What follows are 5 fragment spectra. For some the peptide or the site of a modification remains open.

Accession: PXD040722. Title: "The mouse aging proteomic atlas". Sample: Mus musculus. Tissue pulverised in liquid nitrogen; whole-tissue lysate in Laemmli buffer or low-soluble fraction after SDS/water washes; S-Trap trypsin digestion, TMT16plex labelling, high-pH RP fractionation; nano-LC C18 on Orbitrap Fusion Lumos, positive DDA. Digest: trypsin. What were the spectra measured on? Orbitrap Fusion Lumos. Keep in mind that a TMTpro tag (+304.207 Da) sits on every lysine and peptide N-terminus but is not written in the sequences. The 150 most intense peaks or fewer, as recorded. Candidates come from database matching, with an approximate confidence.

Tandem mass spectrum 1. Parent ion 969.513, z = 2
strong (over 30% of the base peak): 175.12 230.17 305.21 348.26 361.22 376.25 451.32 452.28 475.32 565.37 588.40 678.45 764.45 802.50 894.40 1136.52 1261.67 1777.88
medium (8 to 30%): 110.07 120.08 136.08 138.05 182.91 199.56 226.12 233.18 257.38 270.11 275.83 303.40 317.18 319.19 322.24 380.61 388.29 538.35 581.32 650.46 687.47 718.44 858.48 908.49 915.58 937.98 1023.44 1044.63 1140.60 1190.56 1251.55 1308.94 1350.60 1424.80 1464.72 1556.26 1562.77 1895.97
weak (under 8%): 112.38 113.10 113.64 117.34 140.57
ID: AVLVDLEP[Oxidation]GTM[Oxidation]DSVR (likely, 70%)
Fragment matches: 175.12 (y1); 305.21 (tag ion); 348.26 (a1); 361.22 (y3); 376.25 (b1); 475.32 (b2); 588.40 (b3); 687.47 (b4); 802.50 (b5); 894.40 (y8); 915.58 (b6); 1023.44 (y9); 1044.63 (b7); 1136.52 (y10); 1251.55 (y11); 1562.77 (y14)

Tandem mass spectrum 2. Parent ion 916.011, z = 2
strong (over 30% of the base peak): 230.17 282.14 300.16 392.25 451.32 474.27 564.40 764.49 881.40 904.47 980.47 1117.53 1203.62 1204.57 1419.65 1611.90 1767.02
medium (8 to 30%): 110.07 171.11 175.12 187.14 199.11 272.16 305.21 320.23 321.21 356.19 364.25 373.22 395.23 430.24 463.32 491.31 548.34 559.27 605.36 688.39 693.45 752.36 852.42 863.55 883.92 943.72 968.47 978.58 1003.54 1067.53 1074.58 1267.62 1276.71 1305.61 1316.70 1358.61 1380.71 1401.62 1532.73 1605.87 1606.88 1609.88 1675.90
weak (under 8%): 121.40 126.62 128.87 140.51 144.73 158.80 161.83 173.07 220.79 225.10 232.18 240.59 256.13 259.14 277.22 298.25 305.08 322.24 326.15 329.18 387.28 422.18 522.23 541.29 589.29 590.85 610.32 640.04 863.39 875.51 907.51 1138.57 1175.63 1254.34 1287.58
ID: SVGGM[Oxidation]TDVAEIK (near certain, 99%)
Matched intensity: 38%; Bonds covered: 10 of 11; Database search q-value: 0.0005; Order not fixed by the main ion series: M5-T6
Fragment matches: 282.14 (internal VAE-H2O); 300.16 (internal VAE); 305.21 (tag ion); 364.25 (a1); 392.25 (b1); 451.32 (y1); 463.32 (a2); 491.31 (b2); 548.34 (b3); 564.40 (y2); 605.36 (b4); 688.39 (b5-CH4SO); 693.45 (y3); 764.49 (y4); 863.55 (y5); 904.47 (b7-CH4SO); 968.47 (b7); 978.58 (y6); 1003.54 (b8-CH4SO); 1067.53 (b8); 1074.58 (b9-CH4SO); 1138.57 (b9); 1203.62 (b10-CH4SO); 1267.62 (b10); 1276.71 (y10-CH4SO); 1316.70 (b11-CH4SO); 1380.71 (b11)

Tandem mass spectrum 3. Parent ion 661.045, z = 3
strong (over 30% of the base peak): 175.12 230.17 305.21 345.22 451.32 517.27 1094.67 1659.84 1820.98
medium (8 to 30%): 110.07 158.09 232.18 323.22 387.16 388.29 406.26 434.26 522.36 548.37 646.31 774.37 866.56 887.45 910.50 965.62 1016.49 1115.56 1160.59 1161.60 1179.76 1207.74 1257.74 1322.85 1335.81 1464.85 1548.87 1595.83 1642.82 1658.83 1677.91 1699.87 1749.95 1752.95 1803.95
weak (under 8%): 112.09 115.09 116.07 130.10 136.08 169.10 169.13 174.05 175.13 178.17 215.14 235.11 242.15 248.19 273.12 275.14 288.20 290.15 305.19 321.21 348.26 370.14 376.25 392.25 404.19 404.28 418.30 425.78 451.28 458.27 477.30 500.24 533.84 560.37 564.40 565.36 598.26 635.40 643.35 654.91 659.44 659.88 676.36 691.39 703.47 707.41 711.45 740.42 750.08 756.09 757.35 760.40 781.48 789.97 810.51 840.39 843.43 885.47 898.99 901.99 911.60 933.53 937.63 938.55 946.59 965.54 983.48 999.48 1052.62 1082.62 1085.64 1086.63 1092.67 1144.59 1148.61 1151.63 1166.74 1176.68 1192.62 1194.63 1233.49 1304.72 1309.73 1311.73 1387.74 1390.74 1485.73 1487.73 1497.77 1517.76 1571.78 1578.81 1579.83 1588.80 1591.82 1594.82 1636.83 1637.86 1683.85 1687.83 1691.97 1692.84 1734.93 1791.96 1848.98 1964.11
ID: EKVELQELNDR (near certain, 99%)
Matched intensity: 32%; Bonds covered: 10 of 10; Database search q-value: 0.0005; Order not fixed by the main ion series: none
Fragment matches: 112.09 (immonium R-NH3); 158.09 (y1-NH3); 175.12 (y1); 273.12 (y2-NH3); 290.15 (y2); 305.21 (tag ion); 387.16 (y3-NH3); 404.19 (y3); 406.26 (a1); 434.26 (b1); 500.24 (y4-NH3); 517.27 (y4); 646.31 (y5); 757.35 (y6-NH3); 774.37 (y6); 866.56 (b2); 887.45 (y7); 937.63 (a3); 965.62 (b3); 1016.49 (y8); 1094.67 (b4); 1115.56 (y9); 1179.76 (a5); 1207.74 (b5); 1335.81 (b6); 1464.85 (b7); 1691.97 (b9)

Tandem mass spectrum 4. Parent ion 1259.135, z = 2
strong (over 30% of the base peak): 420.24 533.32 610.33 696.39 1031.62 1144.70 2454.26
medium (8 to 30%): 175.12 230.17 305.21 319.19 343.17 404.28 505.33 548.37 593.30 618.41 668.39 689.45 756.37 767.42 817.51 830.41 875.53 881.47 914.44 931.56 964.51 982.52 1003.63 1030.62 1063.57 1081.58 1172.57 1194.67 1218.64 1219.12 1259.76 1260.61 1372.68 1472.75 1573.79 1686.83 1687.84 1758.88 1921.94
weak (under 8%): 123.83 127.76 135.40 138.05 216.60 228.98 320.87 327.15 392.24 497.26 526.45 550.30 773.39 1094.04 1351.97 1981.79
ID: DLYANTVLSGGTTM[Oxidation]YPGIAD[Dehydrated]R (toss-up, 45%); else DLYANTVLSGGTTM[Oxidation]YPGLAD[Dehydrated]R (toss-up, 45%)
Fragment matches for the leading candidate: 175.12 (y1); 305.21 (tag ion); 343.17 (y3); 392.24 (a1); 420.24 (b1); 505.33 (a2); 533.32 (b2); 593.30 (y6-NH3); 610.33 (y6); 668.39 (a3); 696.39 (b3); 756.37 (y7-NH3); 767.42 (b4); 773.39 (y7); 881.47 (b5); 964.51 (b6-H2O); 982.52 (b6); 1063.57 (b7-H2O); 1081.58 (b7); 1172.57 (y12-CH4SO); 1194.67 (b8); 1372.68 (y14-CH4SO); 1686.83 (y17-CH4SO)

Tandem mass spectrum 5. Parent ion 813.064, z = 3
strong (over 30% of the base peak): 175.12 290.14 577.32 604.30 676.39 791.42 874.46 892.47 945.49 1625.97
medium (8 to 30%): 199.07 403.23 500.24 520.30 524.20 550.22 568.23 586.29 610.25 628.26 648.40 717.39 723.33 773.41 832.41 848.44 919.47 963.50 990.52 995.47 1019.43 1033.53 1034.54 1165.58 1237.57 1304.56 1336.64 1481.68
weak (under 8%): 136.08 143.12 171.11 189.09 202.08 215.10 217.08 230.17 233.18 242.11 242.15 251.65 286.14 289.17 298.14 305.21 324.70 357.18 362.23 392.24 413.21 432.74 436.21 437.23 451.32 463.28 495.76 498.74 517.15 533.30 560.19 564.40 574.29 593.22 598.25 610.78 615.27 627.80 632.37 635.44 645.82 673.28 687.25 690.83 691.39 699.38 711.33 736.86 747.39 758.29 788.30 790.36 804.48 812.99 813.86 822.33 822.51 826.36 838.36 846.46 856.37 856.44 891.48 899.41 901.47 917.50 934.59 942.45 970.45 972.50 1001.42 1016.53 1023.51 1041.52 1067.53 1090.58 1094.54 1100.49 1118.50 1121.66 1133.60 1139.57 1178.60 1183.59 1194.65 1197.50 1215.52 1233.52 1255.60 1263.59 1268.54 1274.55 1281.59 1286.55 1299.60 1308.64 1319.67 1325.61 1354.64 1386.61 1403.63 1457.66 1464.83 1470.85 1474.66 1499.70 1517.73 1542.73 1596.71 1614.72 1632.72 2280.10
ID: GTGGVDTAAVADVYDISNIDR, carrying an aluminium ion in place of three protons (+23.958 Da) at an undetermined site (very likely, 90%)
Fragment matches: 136.08 (immonium Y); 143.12 (internal AV-CO); 171.11 (internal AV); 175.12 (y1); 189.09 (internal DT-CO); 199.07 (internal DT-H2O); 202.08 (internal SN); 215.10 (internal VD); 217.08 (internal DT); 242.15 (internal AAV); 286.14 (internal VAD); 290.14 (y2); 305.21 (tag ion); 357.18 (internal AVAD); 362.23 (b1); 403.23 (y3); 463.28 (b2); 500.24 (y4-NH3); 517.15 (internal DVYD[Cation:Al]); 520.30 (b3); 577.32 (b4); 586.29 (y5-H2O); 604.30 (y5); 648.40 (a5); 676.39 (b5); 699.38 (y6-H2O); 717.39 (y6); 773.41 (b6-H2O); 791.42 (b6); 838.36 (y7-H2O); 856.37 (y7); 874.46 (b7-H2O); 892.47 (b7); 945.49 (b8-H2O); 963.50 (b8); 1001.42 (y8-H2O); 1016.53 (b9-H2O); 1019.43 (y8); 1034.54 (b9); 1100.49 (y9-H2O); 1118.50 (y9); 1133.60 (b10); 1215.52 (y10-H2O); 1233.52 (y10); 1286.55 (y11-H2O); 1304.56 (y11); 1319.67 (b12); 1386.61 (y12-NH3); 1403.63 (y12); 1474.66 (y13)